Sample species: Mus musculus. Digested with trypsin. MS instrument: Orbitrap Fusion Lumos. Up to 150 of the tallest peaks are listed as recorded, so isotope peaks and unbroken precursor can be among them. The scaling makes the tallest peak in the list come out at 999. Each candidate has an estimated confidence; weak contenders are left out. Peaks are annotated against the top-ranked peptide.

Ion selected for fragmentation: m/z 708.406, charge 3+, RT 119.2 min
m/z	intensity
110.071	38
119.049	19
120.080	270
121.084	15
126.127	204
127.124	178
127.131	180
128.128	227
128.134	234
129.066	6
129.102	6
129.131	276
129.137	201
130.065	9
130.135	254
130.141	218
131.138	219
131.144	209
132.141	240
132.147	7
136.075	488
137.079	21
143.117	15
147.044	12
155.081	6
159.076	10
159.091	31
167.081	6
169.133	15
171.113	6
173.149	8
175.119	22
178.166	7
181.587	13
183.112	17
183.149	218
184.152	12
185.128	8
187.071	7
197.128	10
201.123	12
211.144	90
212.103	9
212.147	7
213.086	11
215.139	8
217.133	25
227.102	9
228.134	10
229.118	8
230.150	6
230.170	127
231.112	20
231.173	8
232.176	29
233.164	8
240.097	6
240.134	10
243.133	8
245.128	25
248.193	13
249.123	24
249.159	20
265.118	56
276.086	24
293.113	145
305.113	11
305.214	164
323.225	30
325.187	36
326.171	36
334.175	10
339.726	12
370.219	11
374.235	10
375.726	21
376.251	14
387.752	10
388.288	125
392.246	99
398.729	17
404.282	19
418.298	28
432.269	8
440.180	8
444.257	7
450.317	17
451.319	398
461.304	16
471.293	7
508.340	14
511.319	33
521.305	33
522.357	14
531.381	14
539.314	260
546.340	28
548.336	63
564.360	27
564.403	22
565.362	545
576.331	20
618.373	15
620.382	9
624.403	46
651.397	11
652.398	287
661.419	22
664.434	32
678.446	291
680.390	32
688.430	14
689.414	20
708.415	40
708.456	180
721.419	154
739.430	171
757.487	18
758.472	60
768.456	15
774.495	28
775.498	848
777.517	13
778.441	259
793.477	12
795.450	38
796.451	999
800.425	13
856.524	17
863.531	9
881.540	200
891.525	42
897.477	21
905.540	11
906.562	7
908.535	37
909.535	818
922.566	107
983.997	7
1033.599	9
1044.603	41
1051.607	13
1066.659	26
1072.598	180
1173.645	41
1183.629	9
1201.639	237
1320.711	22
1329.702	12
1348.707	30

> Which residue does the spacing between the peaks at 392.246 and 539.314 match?
Delta = 147.068; match: phenylalanine (F) (residue mass 147.068).

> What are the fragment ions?
451.319 [y1 +K[TMTpro]]; 565.362 [y2 +N]; 678.446 [y3 +L]; 339.726 [y3^2]; 775.498 [y4 +P]; 922.566 [y5 +F]; 1051.607 [y6 +E]; 392.246 [b1 +[TMTpro]-S]; 539.314 [b2 +F]; 652.398 [b3 +L]; 739.430 [b4 +S]; 796.451 [b5 +G]; 909.535 [b6 +L]; 1072.598 [b7 +Y]; 1201.639 [b8 +E]; 1348.707 [b9 +F]; 548.336 [y2-17]; 661.419 [y3-17]; 757.487 [y4-18]; 758.472 [y4-17]; 905.540 [y5-17]; 1033.599 [y6-18]; 521.305 [b2-18]; 721.419 [b4-18]; 778.441 [b5-18]; 891.525 [b6-18]; 1183.629 [b8-18]; 511.319 [a2]; 624.403 [a3]; 768.456 [a5]; 881.540 [a6]; 1044.603 [a7]; 1173.645 [a8]; 1320.711 [a9]; 143.117 [internal GL-28]; 171.113 [internal GL]; 183.112 [internal LS-18]; 183.149 [internal PL-28]; 201.123 [internal LS]; 211.144 [internal PL]; 217.133 [internal FP-28]; 228.134 [internal LN]; 245.128 [internal FP]; 265.118 [internal YE-28]; 293.113 [internal YE]; 325.187 [internal PLN]; 334.175 [internal GLY]; 440.180 [internal YEF]; 120.080 [F immonium]; 136.075 [Y immonium]; 305.214 [intact tag]; 126.127 [tag reporter]; 127.124 [tag reporter]; 127.131 [tag reporter]; 128.128 [tag reporter]; 128.134 [tag reporter]; 129.131 [tag reporter]; 129.137 [tag reporter]; 130.135 [tag reporter]; 130.141 [tag reporter]; 131.138 [tag reporter]; 131.144 [tag reporter]; 132.141 [tag reporter]; 132.147 [tag reporter]; 121.084 [F immonium M+1]; 137.079 [Y immonium M+1]; 184.152 [internal PL-28 M+1]; 212.147 [internal PL M+1]

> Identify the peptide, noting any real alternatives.
  [TMTpro]-SFLSGLYEFPLNK[TMTpro] 0.99

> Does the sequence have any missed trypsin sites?
Missed cleavages: none.

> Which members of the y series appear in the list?
y1, y2, y3, y4, y5 and y6.

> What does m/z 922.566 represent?
Assignment for m/z 922.566: y5, i.e. the last 5 residues (FPLNK), charge 1+.

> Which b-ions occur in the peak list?
b1, b2, b3, b4, b5, b6, b7, b8 and b9.